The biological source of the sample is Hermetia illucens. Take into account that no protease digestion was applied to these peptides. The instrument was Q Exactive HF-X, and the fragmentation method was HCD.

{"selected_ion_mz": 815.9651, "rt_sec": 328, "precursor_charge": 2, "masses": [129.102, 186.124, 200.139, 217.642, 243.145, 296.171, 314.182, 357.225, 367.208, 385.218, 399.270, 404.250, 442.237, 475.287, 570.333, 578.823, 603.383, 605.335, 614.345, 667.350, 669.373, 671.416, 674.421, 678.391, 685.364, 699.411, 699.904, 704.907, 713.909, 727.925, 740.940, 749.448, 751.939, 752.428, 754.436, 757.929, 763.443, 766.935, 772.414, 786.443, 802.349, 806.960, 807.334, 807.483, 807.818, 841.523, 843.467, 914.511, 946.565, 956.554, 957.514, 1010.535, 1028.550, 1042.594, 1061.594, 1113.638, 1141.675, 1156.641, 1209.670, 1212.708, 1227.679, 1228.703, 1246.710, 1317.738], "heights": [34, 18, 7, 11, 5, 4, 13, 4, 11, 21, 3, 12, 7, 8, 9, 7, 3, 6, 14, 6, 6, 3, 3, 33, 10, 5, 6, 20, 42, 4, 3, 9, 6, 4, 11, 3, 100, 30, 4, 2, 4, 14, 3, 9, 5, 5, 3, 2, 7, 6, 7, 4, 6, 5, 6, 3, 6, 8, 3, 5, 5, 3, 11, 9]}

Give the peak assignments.
404.250 is y4, 475.287 is y5, 603.383 is y6, 674.421 is y7, 946.565 is y10, 1061.594 is y11, 1246.710 is y13, 1317.738 is y14, 751.939 is y16^2, 314.182 is b4, 385.218 is b5, 442.237 is b6, 570.333 is b7, 685.364 is b8, 957.514 is b11, 1028.550 is b12, 1156.641 is b13, 578.823 is b13^2, 1227.679 is b14, 614.345 is b14^2, 678.391 is b15^2, 713.909 is b16^2, 763.443 is b17^2, 841.523 is y9-H2O, 1228.703 is y13-H2O, 296.171 is b4-H2O, 367.208 is b5-H2O, 667.350 is b8-H2O, 1010.535 is b12-H2O, 1209.670 is b14-H2O, 605.335 is b14-H2O^2, 704.907 is b16-H2O^2, 754.436 is b17-H2O^2, 357.225 is a5, 806.960 is parent-H2O^2, 186.124 is int. GK, 200.139 is int. KA, 243.145 is int. GGK, 399.270 is int. KAKA

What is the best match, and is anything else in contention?
1) AGGKAGKDSGKAKAKAVS (0.99)

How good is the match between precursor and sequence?
Expected m/z 815.9654; deviation -0.3 ppm.

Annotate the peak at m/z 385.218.
Peak m/z 385.218 -> b5: the first 5 residues (AGGKA), charge 1+.